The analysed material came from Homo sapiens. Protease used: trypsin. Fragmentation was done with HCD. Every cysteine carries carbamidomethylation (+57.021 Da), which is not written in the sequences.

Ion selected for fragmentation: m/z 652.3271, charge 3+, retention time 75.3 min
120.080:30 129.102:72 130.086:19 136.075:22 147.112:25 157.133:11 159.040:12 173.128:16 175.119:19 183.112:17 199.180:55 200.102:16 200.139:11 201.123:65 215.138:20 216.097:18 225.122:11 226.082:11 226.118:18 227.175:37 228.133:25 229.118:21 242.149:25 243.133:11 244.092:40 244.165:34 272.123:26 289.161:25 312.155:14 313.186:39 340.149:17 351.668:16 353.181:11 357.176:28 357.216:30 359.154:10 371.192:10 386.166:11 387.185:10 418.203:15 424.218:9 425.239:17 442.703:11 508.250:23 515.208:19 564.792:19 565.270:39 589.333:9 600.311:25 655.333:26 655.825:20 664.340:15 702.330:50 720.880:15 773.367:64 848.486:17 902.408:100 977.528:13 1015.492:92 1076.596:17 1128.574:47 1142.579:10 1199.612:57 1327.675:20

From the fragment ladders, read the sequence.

The precursor at m/z 652.3271 with charge 3+ has a neutral mass of 1953.959 Da.

y series, read from the C-terminus, starting from water plus a proton (19.018):
y1 175.119: +156.101 = R
y2 289.161: +114.042 = N
y3 418.203: +129.042 = E
y4 565.270: +147.067 = F
y5 702.330: +137.060 = H
y6 773.367: +71.037 = A
y7 902.408: +129.041 = E
y8 1015.492: +113.084 = L/I
y9 1128.574: +113.082 = L/I
y10 1199.612: +71.038 = A
y11 1327.675: +128.063 = Q
Remainder from the last y ion to MH+: 627.29 = unidentified residues

From the N-terminus, the b series, with one proton (1.007) as its origin:
b1 159.040: +158.033 = D with the terminal +43.01
b2 272.123: +113.083 = L/I
b3 386.166: +114.043 = N
b4 515.208: +129.042 = E

The complement of y 1327.675 lies 113.09 from b 515.208: L/I

The matching peptide is (+43.01)-DLNELQALIEAHFENR; 1953.954 Da is its calculated mass. Note that the steps do not separate L from I.

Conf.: almost certain
Fragment annotation: y1+ = 175.119; y2+ = 289.161; y3+ = 418.203; y4+ = 565.270; y5+ = 702.330; y5++ = 351.668; y6+ = 773.367; y6++ = 387.185; y7+ = 902.408; y8+ = 1015.492; y8++ = 508.250; y9+ = 1128.574; y9++ = 564.792; y10+ = 1199.612; y10++ = 600.311; y11+ = 1327.675; y11++ = 664.340; y12++ = 720.880; b1+ = 159.040; b2+ = 272.123; b3+ = 386.166; b4+ = 515.208; y7-H2O++ = 442.703; y11-H2O++ = 655.333; y11-NH3++ = 655.825; internal-LI-CO = 199.180; internal-QA = 200.102; internal-LN-CO = 200.139; internal-EL-CO = 215.138; internal-NE-CO = 216.097; internal-EL-H2O = 225.122; internal-NE-H2O = 226.082; internal-LI = 227.175; internal-LN = 228.133; internal-LQ = 242.149; internal-EL = 243.133; internal-NE = 244.092; internal-LQA = 313.186; internal-ELQ-H2O = 353.181; internal-LNE = 357.176; internal-ELQ = 371.192; imm. F = 120.080